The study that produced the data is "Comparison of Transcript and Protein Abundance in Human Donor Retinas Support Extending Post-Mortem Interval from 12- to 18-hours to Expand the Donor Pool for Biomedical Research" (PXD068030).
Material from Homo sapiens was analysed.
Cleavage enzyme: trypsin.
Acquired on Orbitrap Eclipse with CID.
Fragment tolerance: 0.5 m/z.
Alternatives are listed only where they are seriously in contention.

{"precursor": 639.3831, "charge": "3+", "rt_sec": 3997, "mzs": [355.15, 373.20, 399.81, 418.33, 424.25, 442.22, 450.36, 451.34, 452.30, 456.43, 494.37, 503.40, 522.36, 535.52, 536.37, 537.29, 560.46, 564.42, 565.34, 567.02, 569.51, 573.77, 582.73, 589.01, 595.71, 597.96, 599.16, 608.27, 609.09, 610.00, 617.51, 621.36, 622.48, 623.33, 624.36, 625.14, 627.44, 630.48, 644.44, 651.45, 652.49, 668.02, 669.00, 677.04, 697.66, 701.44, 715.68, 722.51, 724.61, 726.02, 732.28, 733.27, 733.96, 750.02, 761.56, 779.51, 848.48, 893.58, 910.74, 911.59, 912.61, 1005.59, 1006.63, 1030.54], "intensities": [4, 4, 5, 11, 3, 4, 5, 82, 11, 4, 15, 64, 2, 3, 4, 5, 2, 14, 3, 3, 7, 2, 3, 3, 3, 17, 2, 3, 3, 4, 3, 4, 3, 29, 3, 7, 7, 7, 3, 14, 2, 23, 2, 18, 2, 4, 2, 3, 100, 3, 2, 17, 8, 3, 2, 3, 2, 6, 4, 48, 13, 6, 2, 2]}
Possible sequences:
- [+304.2071]-LPEGPLPEGASLK[+304.2071] [almost certain, 99%]
PTMs: a TMTpro tag on the N-terminus and a TMTpro tag on K13; Calculated monoisotopic mass: 1915.1276 Da; From protein: Protein AHNAK2 (AHNAK2, Q8IVF2); Location: 743-755; Species: Homo sapiens; Measured neutral mass: 1915.127 Da; Residues whose order the peaks leave open: P2-E3, G4-L6, P7-E8
Marked peaks: 418.33 b1 | 451.34 y1 | 452.30 y1 M+1 | 494.37 y7-H2O++ | 503.40 y7++ | 564.42 y2 | 565.34 y2 M+1 | 597.96 b9++ | 644.44 b3 | 651.45 y3 | 652.49 y3 M+1 | 668.02 b11-H2O++ | 677.04 b11++ | 722.51 y4 | 724.61 b12-H2O++ | 733.27 b12++ | 750.02 y12++ | 779.51 y5 | 893.58 b6-H2O | 911.59 b6 | 912.61 b6 M+1 | 1005.59 y7 | 1006.63 y7 M+1